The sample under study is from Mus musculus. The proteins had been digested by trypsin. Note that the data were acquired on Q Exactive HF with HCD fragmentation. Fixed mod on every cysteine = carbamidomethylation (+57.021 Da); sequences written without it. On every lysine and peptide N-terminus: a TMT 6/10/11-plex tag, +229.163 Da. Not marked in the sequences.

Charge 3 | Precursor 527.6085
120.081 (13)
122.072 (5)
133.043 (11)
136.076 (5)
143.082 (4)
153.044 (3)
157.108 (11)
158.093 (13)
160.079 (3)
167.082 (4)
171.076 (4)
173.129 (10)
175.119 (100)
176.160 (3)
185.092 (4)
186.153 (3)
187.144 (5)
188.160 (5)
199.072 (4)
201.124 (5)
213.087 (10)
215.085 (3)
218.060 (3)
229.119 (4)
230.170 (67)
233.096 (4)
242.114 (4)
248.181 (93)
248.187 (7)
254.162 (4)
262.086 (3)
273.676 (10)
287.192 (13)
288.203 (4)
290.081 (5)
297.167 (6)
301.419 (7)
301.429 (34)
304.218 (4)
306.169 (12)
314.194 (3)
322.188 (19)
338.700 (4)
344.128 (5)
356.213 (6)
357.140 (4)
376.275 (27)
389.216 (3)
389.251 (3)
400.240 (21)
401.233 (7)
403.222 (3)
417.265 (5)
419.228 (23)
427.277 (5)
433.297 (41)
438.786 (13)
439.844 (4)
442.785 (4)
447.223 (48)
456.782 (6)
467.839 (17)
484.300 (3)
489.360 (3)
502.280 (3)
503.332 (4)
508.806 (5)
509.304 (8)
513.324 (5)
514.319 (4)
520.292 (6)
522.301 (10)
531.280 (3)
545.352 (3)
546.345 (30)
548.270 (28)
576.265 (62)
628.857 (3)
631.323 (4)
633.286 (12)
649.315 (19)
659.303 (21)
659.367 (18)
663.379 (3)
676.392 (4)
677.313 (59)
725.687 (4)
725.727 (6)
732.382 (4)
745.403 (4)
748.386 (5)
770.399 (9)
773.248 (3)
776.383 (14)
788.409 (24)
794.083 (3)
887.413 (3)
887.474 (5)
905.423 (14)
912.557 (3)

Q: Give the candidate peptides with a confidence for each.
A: GCETVEMTLRR 99%

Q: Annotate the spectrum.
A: 175.119 (y1) | 545.352 (y4) | 676.392 (y5) | 338.700 (y5++) | 403.222 (y6++) | 287.192 (b1) | 447.223 (b2) | 576.265 (b3) | 677.313 (b4) | 776.383 (b5) | 905.423 (b6) | 157.108 (y1-H2O) | 158.093 (y1-NH3) | 314.194 (y2-NH3) | 427.277 (y3-NH3) | 659.367 (y5-NH3) | 788.409 (y6-NH3) | 887.474 (y7-NH3) | 659.303 (b4-H2O) | 887.413 (b6-H2O) | 419.228 (a2) | 548.270 (a3) | 649.315 (a4) | 748.386 (a5) | 502.280 (internal MTLR) | 133.043 (C(cam) immonium) | 230.170 (whole tag)

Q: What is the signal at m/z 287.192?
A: The m/z 287.192 peak is b1, meaning the first residue (G), charge 1+.